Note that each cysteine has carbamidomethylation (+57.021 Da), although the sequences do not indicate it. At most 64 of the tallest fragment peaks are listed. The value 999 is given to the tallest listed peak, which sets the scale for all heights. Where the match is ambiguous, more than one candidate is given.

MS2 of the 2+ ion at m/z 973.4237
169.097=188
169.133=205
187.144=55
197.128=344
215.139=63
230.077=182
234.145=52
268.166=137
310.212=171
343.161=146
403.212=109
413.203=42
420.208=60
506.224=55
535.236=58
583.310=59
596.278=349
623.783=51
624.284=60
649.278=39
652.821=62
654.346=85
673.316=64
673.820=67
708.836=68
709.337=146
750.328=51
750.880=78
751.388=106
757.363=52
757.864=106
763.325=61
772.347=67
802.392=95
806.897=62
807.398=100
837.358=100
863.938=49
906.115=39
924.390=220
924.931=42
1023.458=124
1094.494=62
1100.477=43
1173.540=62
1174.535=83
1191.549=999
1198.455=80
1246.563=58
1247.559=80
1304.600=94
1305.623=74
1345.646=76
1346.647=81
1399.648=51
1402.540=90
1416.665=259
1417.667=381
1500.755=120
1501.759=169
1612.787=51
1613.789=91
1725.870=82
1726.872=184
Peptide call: TLESLGFGDGS[+79.9663]PSSQPMR - 85%
Chemical formula: C78H125N22O32PS
Calculated mass: 1944.8289 Da
Precursor mass error: +2.0 ppm
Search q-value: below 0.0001
Order not shown by the fragments: T1-L2, E3-L5, G6-F7, G8-S11, P12-Q15, P16-R18
Fragment assignments: {"403.212": "y3", "802.392": "y7", "1198.455": "y11", "1402.540": "y13", "215.139": "b2", "1100.477": "y11-H3PO4", "624.284": "y12-H3PO4++", "709.337": "y14-H3PO4++", "197.128": "b2-H2O", "413.203": "b4-H2O", "583.310": "b6-H2O", "187.144": "a2", "230.077": "internal-GDG"}

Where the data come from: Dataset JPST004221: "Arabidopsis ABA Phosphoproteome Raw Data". The sample was obtained from Arabidopsis thaliana. Sample details: strain: Col-0; genotype: wild type; material: root; treatment: abscisic acid (ABA); dose: 50 µM; time: 0 min; extract: phosphopeptide enrichment (HAMMOC). For digestion, trypsin was used. Recorded with HCD fragmentation (instrument: Q Exactive).